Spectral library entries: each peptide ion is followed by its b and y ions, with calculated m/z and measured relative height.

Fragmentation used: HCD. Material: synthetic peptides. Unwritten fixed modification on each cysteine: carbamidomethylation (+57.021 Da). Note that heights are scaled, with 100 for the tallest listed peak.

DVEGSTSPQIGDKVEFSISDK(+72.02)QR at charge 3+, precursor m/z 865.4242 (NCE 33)
175.119 100 y1+
215.103 52 b2+
401.167 18 b4+
503.294 32 y3+
618.321 15 y4+
705.353 47 y5+
818.437 16 y6+
847.441 65 y14++
905.469 30 y7+
959.997 55 y16++
1003.513 19 y17++
1052.537 29 y8+
1054.037 20 y18++
1097.553 17 y19++
1126.064 36 y20++
1181.580 53 y9+
1190.585 30 y21++
1280.648 21 y10+
1580.792 19 y13+

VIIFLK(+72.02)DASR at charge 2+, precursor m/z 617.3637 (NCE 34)
175.119 29 y1+
213.160 68 b2+
262.151 6 y2+
326.244 13 b3+
333.188 23 y3+
381.211 4 y6++
448.215 18 y4+
454.745 5 y7++
473.312 4 b4+
511.287 1 y8++
648.331 40 y5+
761.415 55 y6+
908.484 100 y7+
1021.568 93 y8+
1134.652 5 y9+

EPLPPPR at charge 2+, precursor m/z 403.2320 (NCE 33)
175.119 40 y1+
227.103 5 b2+
233.642 54 y4++
272.172 17 y2+
290.184 1 y5++
369.224 62 y3+
466.277 100 y4+
534.292 1 b5+
579.361 20 y5+

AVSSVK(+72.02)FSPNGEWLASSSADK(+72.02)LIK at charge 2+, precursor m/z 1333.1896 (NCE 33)
147.113 27 y1+
171.113 45 b2+
345.177 41 b4+
759.461 63 y6+
1020.557 100 y9+
1091.594 79 y10+
1390.758 46 y12+
1787.917 58 y16+
1874.949 42 y17+